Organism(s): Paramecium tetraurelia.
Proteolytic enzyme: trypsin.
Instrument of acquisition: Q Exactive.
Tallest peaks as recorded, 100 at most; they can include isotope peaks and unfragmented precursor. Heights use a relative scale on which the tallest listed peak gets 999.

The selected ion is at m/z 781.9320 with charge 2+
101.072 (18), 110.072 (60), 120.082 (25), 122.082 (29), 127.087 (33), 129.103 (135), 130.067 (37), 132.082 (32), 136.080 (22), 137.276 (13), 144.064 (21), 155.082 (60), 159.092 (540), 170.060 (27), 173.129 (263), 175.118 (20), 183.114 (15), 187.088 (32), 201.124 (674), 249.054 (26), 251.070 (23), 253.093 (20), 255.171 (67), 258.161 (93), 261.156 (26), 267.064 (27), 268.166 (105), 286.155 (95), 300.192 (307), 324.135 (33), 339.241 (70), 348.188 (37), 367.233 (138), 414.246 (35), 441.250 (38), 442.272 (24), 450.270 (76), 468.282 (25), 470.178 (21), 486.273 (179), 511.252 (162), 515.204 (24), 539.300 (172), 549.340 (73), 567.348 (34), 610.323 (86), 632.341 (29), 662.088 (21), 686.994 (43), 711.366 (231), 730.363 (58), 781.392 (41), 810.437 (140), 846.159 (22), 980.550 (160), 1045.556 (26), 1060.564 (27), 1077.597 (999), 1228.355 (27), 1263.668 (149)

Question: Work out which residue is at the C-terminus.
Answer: Lysine, written K.

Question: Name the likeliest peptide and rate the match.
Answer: SLVWPGLVTVYSNK
Certainty: 99%
Other contenders: none found

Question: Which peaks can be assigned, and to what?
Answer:
m/z 1077.60: y10
m/z 201.12: b2
m/z 159.09: Imm-W
m/z 300.19: b3
m/z 173.13: a2
m/z 711.37: y6
m/z 486.27: b4
m/z 539.30: y10^2
m/z 511.25: y4
m/z 980.55: y9
m/z 1263.67: y11
m/z 810.44: y7
m/z 367.23: int(PGLV)
m/z 129.10: y1-H2O
m/z 268.17: int(PGL)
m/z 286.16: int(VW)
m/z 258.16: int(VW-CO)
m/z 610.32: y5
m/z 155.08: int(PG)
m/z 348.19: y3
m/z 567.35: int(PGLVTV)
m/z 127.09: int(PG-CO)
m/z 632.34: y11^2
m/z 1060.56: y10-NH3
m/z 261.16: y2
m/z 468.28: int(PGLVT)
m/z 183.11: b2-H2O